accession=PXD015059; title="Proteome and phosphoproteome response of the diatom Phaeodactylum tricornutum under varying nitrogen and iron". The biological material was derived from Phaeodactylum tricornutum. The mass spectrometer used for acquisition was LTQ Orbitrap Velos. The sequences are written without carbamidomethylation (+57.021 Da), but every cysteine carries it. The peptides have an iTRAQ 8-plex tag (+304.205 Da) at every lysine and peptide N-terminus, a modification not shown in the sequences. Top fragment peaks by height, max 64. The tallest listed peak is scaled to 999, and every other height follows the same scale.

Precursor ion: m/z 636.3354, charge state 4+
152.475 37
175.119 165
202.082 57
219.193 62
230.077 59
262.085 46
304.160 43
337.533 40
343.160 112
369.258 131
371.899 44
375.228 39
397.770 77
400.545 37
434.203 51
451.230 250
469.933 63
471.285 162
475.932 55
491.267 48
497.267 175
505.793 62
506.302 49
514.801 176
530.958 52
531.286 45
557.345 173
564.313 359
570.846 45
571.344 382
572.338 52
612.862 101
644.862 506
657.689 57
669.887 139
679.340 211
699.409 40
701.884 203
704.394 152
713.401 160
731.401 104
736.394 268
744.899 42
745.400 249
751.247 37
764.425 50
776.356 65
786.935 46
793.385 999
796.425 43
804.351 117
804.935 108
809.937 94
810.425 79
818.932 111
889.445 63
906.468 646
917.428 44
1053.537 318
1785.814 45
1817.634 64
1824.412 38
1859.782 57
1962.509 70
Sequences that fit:
1. KGM[Oxidation]SIM[Oxidation]NSFINDIFER (confidence 99%)
Modifications: oxidation on M3 and oxidation on M6; Elemental formula: C97[13C]14H180N28[15N]2O33S2; Theoretical neutral mass: 2541.3181 Da; Error: -2.2 ppm; Cleavages seen: 15 of 15; Stretches of unproven order: none
Fragment matches: 175.119: y1; 304.160: y2; 451.230: y3; 564.313: y4; 679.340: y5; 793.385: y6; 906.468: y7; 1053.537: y8; 369.258: b1^2+; 397.770: b2^2+; 471.285: b3^2+; 514.801: b4^2+; 571.344: b5^2+; 644.862: b6^2+; 701.884: b7^2+; 745.400: b8^2+; 818.932: b9^2+; 434.203: y3-NH3; 776.356: y6-NH3; 889.445: y7-NH3; 505.793: b4-H2O^2+; 736.394: b8-H2O^2+; 809.937: b9-H2O^2+; 810.425: b9-NH3^2+; 202.082: internal NS; 230.077: internal ND; 262.085: internal M[Oxidation]N; 343.160: internal IND; 506.302: b4-H2O^2+ isotope